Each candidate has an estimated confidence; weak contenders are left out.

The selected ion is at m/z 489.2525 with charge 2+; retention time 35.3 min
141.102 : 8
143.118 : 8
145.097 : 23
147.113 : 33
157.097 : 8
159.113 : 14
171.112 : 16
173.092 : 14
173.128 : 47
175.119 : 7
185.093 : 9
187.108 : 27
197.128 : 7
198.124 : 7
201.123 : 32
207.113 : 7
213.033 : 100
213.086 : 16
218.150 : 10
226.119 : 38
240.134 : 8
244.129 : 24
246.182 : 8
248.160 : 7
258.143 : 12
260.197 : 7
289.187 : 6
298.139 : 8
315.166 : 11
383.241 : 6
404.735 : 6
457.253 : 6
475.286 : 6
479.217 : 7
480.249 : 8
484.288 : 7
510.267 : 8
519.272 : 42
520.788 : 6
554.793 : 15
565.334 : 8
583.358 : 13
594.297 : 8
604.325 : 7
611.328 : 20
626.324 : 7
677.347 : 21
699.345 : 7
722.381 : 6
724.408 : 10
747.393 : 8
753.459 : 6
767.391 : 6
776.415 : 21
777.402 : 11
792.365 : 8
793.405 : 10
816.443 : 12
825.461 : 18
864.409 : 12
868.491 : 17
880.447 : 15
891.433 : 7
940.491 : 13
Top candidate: PSADLM(ox)SLK
Estimated probability: 0.85
PTMs: oxidation on M6; Formula: C41H72N10O15S; Monoisotopic mass: 976.4899 Da; Share of listed intensity explained: 12%; Protein match: sphinganine-1-phosphate aldolase (SGPL1, A0A3Q1LM94); Position in protein: 2-10; Taxon: Bos taurus; Measured neutral mass: 976.490 Da; Order not shown by the fragments: D4-S7
Identified fragments:
- y1, 147.113
- a2, 157.097
- b2, 185.093
- y2, 260.197
- p-CH4SO++, 457.253
- p-H2O++, 480.249
- y6, 722.381
- b8-CH4SO, 767.391
- y8-CH4SO, 816.443
- y8, 880.447
Probably mixed in: IGSVAPDTINNHVK (3+, m/z 488.93): b2 171.112, y2 246.182, b3 258.143, y3 383.241, y5 611.328, y6 724.408, y7 825.461, y8 940.491

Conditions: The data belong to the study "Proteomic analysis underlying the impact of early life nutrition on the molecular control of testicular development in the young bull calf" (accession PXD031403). The sample analysed here came from Bos taurus. Experimental condition: material: testes parenchyma. Digestion of the proteins employed trypsin. Mass spectrometer Q Exactive, fragmentation HCD.